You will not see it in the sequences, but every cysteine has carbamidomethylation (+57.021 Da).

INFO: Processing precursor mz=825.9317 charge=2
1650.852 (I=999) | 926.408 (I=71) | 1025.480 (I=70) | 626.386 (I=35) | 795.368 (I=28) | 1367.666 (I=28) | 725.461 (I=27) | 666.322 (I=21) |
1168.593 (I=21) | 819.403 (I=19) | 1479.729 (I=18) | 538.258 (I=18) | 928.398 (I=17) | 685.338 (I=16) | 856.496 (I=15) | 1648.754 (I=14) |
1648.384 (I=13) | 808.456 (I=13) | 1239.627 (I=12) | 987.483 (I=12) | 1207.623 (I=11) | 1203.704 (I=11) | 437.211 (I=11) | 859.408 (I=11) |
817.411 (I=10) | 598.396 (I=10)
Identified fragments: 437.211 is y3 | 538.258 is y4 | 598.396 is a5 | 626.386 is b5 | 666.322 is y5 | 725.461 is b6 | 795.368 is y6 | 817.411 is precursor-NH3++ | 856.496 is b7 | 926.408 is y7 | 1025.480 is y8 | 1239.627 is y9 | 1367.666 is y10 | 1650.852 is precursor
Candidate peptides:
1. LGIQK[+86.0368]VMEQTFDR (90%)
PTMs: hydroxyisobutyrylation on K5 | Share of listed intensity explained: 89% | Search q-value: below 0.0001 | Order taken from the database: L1-I3, F11-R13

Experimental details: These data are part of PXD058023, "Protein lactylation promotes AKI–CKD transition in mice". The sample derives from Mus musculus. Recorded for this sample: material: kidney. Peptides were generated by digestion with trypsin. For these measurements the instrument was timsTOF Pro. Peaks come from MaxQuant's processed lists, in which most multiply charged fragments are given as 1+.